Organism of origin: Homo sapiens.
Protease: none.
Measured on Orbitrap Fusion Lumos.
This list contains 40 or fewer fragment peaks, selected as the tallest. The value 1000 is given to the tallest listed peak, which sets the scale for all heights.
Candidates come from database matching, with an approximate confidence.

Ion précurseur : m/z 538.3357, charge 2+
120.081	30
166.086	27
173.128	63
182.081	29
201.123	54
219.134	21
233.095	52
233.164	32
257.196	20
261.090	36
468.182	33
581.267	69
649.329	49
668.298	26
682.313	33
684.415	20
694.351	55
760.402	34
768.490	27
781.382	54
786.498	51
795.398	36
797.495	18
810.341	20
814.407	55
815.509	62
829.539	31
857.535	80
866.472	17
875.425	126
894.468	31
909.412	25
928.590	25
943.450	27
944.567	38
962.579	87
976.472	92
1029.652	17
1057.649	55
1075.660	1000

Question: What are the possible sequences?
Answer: FLQRKLASL
Probability correct: 99%

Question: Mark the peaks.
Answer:
1075.660,prec
857.535,b7
815.509,y7
201.123,y2-H2O
786.498,b6
944.567,b8
233.164,a2
829.539,a7
120.081,imm. F
768.490,b6-H2O
928.590,y8
219.134,y2
797.495,y7-H2O
Probably co-isolated: MEGSYNKVF/2 at m/z 537.75, with y1 166.086, b2 261.090, b7 810.341, y7 814.407, b8 909.412, y8 943.450